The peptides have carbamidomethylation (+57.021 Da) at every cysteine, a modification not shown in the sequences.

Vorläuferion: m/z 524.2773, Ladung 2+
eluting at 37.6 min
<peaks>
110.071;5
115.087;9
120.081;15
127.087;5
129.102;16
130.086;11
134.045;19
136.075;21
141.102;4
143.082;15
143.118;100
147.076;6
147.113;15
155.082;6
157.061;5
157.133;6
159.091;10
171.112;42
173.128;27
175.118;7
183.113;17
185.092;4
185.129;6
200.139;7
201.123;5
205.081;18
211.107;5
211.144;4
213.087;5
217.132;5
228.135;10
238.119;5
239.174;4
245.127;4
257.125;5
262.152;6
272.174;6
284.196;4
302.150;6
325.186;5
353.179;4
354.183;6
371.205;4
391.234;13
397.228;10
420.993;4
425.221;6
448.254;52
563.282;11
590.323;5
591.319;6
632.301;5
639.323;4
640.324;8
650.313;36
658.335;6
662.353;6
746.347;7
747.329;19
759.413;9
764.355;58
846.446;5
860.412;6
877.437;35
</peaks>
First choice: GLLNSDGPFK, almost certain, 99%
Modified residues: none
Chemical formula: C47H74N12O15
Monoisotopic mass: 1046.5397 Da
Mass error: +0.4 ppm
Matched intensity: 61%
Bond coverage: 7 of 9
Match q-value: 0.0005
Precursor neutral mass: 1046.540 Da
Fragment assignments: imm F 120.081, int(GP-CO) 127.087, y1-H2O 129.102, y1-NH3 130.086, a2 143.118, y1 147.113, int(GP) 155.082, b2 171.112, int(LN-CO) 200.139, int(PF-CO) 217.132, int(LN) 228.135, int(PF) 245.127, b3 284.196, int(GPF) 302.150, y3 391.234, y4 448.254, y5 563.282, y6-H2O 632.301, y6 650.313, y7-H2O 746.347, y7-NH3 747.329, y7 764.355, y8-NH3 860.412, y8 877.437

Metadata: Proteins were cut into peptides with trypsin. Acquired on Q Exactive with HCD.